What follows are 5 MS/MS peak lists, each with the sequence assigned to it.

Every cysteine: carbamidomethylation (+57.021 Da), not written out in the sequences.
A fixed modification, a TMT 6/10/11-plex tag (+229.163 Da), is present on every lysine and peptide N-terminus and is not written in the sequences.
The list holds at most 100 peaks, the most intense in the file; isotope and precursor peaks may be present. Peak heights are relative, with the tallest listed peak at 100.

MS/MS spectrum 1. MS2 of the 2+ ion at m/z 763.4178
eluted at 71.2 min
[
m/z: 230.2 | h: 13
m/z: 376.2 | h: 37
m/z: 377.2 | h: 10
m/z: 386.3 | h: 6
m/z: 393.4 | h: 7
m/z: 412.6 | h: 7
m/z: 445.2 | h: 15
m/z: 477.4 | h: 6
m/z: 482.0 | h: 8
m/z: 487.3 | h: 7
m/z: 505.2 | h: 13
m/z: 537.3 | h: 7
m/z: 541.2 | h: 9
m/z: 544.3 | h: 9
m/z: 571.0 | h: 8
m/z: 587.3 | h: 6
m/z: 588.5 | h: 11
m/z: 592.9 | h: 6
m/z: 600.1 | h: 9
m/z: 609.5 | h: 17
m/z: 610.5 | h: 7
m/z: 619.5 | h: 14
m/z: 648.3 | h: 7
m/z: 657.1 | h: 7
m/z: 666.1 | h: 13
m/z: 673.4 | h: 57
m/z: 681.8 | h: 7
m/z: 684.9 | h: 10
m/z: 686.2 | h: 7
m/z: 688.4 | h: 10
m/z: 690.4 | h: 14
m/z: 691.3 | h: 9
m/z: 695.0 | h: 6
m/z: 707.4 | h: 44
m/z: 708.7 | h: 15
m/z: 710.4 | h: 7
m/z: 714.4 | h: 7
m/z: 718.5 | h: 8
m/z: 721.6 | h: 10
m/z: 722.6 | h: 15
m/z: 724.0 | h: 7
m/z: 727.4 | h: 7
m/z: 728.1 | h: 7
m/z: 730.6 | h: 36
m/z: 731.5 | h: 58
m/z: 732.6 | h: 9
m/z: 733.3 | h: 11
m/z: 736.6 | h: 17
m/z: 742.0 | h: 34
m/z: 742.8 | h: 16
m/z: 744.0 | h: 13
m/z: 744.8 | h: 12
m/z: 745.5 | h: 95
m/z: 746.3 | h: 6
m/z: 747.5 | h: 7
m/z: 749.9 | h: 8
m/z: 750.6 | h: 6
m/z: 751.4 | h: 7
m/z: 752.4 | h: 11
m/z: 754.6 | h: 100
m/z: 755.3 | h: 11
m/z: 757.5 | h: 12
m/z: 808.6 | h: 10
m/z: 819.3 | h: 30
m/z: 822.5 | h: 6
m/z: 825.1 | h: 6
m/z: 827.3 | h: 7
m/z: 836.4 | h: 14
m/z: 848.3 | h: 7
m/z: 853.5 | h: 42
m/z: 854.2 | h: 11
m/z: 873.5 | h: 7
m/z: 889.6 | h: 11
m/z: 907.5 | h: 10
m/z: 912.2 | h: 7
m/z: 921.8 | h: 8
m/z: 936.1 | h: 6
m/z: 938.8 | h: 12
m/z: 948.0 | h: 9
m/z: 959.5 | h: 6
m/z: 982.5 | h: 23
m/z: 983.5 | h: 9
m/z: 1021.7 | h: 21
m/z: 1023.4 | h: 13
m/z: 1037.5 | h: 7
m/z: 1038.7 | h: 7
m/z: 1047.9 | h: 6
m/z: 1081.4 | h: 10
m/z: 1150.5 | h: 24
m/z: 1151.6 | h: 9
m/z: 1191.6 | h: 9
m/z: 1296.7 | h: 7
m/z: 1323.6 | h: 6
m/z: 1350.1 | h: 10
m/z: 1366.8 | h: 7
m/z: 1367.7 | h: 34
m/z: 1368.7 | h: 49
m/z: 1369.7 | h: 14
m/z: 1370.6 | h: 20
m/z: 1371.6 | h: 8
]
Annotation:
376.2: y1
505.2: y2
619.5: y3
690.4: y4
853.5: y5
982.5: y6
1081.4: y7
445.2: b3
544.3: b4
673.4: b5
836.4: b6
907.5: b7
1150.5: b9
487.3: y2-H2O
754.6: parent-H2O^2
377.2: y1 M+1
983.5: y6 M+1
1151.6: b9 M+1
Likeliest peptide: GGTVEYANEK
Estimated probability: 0.99
Explained intensity: 28% | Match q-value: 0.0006 | Measured neutral mass: 1524.821 Da

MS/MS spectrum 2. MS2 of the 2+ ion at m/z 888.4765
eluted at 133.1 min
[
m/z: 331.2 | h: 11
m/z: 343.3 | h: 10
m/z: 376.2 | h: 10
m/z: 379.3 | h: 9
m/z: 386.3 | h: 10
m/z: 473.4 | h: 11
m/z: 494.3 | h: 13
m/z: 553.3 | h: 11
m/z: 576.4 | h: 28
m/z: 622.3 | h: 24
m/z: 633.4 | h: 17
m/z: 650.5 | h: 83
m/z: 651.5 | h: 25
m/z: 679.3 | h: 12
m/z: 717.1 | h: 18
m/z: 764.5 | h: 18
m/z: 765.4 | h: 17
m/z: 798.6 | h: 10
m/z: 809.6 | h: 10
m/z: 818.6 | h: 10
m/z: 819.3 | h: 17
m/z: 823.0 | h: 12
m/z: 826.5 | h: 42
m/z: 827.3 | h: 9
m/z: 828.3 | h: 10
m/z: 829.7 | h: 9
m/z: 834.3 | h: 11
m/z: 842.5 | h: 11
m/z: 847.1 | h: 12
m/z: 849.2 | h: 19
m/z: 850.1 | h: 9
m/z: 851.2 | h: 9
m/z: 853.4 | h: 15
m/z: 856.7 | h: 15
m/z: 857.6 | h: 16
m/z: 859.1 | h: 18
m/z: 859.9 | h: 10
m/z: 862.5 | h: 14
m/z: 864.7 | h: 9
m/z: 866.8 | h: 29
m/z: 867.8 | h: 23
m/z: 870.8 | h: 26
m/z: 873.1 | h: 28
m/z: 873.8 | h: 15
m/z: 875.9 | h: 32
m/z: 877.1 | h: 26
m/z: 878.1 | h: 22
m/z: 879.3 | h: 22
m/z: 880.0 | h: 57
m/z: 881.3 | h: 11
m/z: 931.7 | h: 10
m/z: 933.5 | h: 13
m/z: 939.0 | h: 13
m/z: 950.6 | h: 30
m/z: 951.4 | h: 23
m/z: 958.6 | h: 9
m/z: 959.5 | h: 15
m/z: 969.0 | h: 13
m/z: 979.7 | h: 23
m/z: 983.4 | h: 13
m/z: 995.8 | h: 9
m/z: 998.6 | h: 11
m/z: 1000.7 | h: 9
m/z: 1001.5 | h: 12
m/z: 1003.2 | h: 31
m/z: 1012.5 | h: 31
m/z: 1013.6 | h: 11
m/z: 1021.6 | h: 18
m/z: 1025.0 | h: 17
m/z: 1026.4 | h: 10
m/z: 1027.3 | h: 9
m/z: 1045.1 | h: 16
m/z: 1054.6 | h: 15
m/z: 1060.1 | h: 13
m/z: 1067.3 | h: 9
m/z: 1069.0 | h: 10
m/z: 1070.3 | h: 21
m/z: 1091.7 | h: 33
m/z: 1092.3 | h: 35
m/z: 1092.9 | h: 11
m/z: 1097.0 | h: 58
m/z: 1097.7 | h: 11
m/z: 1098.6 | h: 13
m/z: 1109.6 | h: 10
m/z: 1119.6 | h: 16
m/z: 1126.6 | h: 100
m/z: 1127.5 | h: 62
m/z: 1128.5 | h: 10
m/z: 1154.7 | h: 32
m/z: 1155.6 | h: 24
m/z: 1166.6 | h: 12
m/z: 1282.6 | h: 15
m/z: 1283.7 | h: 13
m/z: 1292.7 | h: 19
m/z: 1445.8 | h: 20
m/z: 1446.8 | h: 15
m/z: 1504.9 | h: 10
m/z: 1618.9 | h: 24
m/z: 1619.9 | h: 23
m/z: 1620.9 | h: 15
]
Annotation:
343.3: y3
553.3: y5
650.5: y6
764.5: y7
950.6: y8
1097.7: y9
1154.7: y10
1282.6: y11
1445.8: y12
331.2: b1
494.3: b2
622.3: b3
679.3: b4
826.5: b5
1012.5: b6
1126.6: b7
1504.9: b11
633.4: y6-NH3
933.5: y8-NH3
798.6: a5
651.5: y6 M+1
827.3: b5 M+1
951.4: y8 M+1
1013.6: b6 M+1
1127.5: b7 M+1
1155.6: y10 M+1
1283.7: y11 M+1
1446.8: y12 M+1
Likeliest peptide: TYQGFWNPPLAPR
Estimated probability: 0.99
Explained intensity: 36% | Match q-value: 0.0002 | Measured neutral mass: 1774.938 Da

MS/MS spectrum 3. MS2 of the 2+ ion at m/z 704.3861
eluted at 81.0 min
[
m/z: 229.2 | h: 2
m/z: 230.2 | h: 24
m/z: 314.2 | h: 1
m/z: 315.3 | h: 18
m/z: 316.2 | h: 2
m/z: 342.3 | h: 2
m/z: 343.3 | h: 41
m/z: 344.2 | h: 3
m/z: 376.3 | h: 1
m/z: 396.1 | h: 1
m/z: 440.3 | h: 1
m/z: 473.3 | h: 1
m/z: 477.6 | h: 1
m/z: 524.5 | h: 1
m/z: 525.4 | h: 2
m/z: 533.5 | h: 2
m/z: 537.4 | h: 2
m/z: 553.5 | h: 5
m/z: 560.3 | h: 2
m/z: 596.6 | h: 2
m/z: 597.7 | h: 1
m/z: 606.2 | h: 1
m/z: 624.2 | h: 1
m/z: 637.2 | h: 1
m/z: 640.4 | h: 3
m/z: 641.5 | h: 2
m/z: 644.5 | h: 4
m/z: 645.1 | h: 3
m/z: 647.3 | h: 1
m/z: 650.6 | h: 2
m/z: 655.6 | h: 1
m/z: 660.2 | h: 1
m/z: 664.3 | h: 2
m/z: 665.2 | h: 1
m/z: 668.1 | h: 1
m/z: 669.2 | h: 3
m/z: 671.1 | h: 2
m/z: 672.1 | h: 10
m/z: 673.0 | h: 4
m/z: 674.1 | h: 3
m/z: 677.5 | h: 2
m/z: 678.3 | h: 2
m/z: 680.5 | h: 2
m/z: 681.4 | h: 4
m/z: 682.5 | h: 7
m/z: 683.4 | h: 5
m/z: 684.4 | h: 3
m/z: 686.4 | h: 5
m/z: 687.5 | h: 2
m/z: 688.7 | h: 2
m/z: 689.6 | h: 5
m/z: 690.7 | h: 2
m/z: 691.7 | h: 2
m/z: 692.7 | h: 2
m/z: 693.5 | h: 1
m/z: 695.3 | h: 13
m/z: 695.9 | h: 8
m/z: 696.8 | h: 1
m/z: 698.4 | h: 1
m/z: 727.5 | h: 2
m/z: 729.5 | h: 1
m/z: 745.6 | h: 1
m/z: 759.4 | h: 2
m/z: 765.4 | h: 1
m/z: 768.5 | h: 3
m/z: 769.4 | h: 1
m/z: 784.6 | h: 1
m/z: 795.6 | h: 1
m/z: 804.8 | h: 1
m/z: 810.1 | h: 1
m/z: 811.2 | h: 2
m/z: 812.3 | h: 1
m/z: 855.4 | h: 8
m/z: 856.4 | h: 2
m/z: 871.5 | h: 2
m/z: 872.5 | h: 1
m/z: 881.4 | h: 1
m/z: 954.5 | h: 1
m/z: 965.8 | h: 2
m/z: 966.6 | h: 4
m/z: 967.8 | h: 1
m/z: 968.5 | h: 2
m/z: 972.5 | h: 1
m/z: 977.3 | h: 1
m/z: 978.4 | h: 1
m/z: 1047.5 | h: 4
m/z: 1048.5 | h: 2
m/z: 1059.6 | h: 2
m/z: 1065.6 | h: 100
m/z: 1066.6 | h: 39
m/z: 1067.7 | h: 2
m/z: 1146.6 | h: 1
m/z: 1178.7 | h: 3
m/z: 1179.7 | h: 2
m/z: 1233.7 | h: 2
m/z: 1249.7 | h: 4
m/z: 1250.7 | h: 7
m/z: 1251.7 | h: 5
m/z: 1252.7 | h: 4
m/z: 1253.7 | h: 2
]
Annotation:
681.4: y7
768.5: y8
855.4: y9
1065.6: y11
343.3: b1
553.5: b3
640.4: b4
871.5: b7
1233.7: b11
664.3: y7-NH3
1047.5: y11-H2O
315.3: a1
695.3: parent-H2O^2
665.2: y7-NH3 M+1
769.4: y8 M+1
856.4: y9 M+1
872.5: b7 M+1
1066.6: y11 M+1
Likeliest peptide: LPISSGSTSSSR
Estimated probability: 0.99
Explained intensity: 55% | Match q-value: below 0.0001 | Measured neutral mass: 1406.758 Da

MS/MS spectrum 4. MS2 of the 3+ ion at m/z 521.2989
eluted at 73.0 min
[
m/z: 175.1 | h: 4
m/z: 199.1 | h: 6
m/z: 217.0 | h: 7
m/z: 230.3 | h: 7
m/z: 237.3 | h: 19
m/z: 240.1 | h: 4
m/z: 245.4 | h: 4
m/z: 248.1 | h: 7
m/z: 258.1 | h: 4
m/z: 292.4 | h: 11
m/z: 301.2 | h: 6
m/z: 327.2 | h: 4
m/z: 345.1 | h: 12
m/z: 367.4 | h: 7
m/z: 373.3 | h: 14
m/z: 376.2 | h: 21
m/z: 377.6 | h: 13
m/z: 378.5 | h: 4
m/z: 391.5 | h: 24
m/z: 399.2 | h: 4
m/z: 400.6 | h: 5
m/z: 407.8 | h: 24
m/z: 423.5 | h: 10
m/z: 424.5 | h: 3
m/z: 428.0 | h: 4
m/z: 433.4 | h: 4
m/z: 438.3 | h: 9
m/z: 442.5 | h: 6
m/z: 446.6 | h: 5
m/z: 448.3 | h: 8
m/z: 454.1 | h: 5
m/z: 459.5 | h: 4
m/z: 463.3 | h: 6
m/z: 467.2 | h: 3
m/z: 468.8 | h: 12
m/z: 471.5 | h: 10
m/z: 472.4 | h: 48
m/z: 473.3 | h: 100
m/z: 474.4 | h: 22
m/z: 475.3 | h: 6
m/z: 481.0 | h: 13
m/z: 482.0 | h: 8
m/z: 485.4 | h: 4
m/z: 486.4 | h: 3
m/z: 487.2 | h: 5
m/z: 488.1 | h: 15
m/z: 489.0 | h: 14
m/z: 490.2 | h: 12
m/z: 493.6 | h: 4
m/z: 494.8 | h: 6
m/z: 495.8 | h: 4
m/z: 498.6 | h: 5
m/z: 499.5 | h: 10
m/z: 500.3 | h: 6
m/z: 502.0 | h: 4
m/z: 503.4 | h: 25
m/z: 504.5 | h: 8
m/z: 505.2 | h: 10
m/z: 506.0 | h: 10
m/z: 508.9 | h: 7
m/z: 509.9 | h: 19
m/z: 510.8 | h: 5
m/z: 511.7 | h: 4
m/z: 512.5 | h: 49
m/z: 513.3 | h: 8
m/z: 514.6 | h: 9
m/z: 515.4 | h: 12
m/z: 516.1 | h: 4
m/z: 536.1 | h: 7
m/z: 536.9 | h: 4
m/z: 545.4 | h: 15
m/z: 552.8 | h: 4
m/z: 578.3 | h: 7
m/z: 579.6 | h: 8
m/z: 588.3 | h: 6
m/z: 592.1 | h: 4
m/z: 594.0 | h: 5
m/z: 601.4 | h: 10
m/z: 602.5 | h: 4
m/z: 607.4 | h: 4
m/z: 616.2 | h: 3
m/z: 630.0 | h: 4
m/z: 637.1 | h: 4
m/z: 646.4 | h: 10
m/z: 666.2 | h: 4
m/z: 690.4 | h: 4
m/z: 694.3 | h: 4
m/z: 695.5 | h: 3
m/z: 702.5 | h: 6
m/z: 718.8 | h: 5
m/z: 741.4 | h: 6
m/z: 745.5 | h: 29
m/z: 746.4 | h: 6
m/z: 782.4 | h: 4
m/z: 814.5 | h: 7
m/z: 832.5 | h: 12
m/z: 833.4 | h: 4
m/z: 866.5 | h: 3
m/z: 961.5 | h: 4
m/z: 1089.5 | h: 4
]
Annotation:
376.2: y1
473.3: y2
237.3: y2^2
601.4: y3
646.4: b4
745.5: b5
373.3: b5^2
832.5: b6
961.5: b7
1089.5: b8
545.4: b8^2
407.8: b6-H2O^2
472.4: b7-H2O^2
515.4: parent-H2O^3
474.4: y2 M+1
602.5: y3 M+1
746.4: b5 M+1
833.4: b6 M+1
Likeliest peptide: TVSEVSEQPK
Estimated probability: 0.98
Explained intensity: 37% | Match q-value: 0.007 | Measured neutral mass: 1560.875 Da

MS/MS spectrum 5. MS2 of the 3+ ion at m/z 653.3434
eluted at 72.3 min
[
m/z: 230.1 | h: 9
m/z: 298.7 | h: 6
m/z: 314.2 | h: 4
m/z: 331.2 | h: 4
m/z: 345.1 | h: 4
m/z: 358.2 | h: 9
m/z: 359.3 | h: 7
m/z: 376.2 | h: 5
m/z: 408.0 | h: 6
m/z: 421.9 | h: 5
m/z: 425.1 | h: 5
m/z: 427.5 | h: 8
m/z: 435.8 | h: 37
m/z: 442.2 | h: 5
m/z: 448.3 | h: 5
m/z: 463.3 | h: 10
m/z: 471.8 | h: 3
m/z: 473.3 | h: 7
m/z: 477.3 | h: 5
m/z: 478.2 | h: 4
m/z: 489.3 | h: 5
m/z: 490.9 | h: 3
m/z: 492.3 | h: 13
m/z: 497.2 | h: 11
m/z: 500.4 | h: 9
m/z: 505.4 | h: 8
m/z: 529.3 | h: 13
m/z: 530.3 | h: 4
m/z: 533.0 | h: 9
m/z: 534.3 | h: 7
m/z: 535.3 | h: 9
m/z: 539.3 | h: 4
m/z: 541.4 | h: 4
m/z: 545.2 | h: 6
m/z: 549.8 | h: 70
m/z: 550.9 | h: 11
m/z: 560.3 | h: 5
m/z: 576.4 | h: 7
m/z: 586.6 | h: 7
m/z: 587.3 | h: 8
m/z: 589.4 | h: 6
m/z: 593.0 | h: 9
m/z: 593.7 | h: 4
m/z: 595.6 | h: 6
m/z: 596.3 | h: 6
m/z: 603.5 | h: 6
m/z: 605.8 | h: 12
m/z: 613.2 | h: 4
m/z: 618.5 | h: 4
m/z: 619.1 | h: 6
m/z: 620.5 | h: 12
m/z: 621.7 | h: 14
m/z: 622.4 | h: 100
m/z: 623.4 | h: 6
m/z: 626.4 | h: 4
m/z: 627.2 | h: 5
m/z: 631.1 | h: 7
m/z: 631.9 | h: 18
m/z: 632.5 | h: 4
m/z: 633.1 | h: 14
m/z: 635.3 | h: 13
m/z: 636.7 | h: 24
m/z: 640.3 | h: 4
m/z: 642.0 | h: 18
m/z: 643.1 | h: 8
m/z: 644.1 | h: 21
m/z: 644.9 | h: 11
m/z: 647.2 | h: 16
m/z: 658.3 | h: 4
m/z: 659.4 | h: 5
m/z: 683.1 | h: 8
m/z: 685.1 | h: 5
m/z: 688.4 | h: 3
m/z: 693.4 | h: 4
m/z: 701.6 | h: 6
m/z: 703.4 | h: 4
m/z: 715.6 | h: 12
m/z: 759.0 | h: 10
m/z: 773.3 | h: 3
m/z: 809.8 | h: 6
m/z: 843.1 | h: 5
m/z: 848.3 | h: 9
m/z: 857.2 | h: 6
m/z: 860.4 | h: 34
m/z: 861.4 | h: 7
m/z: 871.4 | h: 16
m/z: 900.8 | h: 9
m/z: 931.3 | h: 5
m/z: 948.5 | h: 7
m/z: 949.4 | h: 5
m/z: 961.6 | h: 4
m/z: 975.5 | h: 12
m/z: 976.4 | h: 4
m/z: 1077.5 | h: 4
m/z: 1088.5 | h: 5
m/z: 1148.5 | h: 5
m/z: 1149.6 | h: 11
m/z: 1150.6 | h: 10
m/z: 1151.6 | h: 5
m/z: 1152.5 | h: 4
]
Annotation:
442.2: y4
529.3: y5
658.3: y6
773.3: y7
860.4: y8
975.5: y9
1088.5: y10
435.8: b5^2
492.3: b6^2
549.8: b7^2
715.6: b10^2
759.0: b11^2
642.0: b9-H2O^2
358.2: a1
530.3: y5 M+1
861.4: y8 M+1
976.4: y9 M+1
Likeliest peptide: RVQQEIDSDESPVAR
Estimated probability: 0.98
Explained intensity: 27% | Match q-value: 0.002 | Measured neutral mass: 1957.008 Da

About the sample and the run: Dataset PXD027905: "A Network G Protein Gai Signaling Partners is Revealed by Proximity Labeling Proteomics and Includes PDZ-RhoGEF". This sample is of Homo sapiens origin. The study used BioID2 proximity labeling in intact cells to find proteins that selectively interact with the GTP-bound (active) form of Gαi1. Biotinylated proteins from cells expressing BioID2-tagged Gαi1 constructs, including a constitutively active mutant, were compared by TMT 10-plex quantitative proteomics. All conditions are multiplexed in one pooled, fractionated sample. Reduction with DTT, chloroacetamide alkylation, trypsin digestion, C18 desalting, TMT10plex labeling, pooled, high-pH reversed-phase fractionation into 8 fractions; nano-LC C18 50 cm, Orbitrap Fusion, multinotch SPS-MS3 quantitation. The proteins had been digested by trypsin. The instrument was Orbitrap Fusion, and the fragmentation method was CID. Expect fragment mass errors of up to 0.5 m/z.